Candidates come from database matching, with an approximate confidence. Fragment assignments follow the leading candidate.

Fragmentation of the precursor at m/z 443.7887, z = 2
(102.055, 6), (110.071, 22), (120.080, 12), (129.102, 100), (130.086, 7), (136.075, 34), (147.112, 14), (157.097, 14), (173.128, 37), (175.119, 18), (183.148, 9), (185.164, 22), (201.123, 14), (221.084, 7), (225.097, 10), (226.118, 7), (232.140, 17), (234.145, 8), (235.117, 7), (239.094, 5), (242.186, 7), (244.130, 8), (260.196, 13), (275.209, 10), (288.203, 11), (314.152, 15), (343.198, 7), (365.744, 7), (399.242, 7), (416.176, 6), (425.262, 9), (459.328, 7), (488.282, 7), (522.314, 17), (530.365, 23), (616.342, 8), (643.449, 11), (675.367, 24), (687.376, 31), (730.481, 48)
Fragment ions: 147.112 is y1, 275.209 is y2, 459.328 is y4, 530.365 is y5, 643.449 is y6, 730.481 is y7, 365.744 is y7++, 157.097 is b2, 244.130 is b3, 130.086 is y1-NH3, 226.118 is b3-H2O, 129.102 is a2, 343.198 is int(SLAA)
Potential peptides:
1) GVSLAALKK, probability 0.99
Modified residues: none; Cleavages seen: 6 of 8

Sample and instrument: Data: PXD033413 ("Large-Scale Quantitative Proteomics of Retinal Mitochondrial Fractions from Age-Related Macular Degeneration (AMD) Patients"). The material is from Homo sapiens. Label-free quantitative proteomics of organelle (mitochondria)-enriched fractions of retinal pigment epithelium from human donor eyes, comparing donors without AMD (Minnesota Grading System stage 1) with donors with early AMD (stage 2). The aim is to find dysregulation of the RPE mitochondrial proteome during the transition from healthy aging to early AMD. Digestion protease: trypsin. Recorded on Orbitrap Fusion Lumos.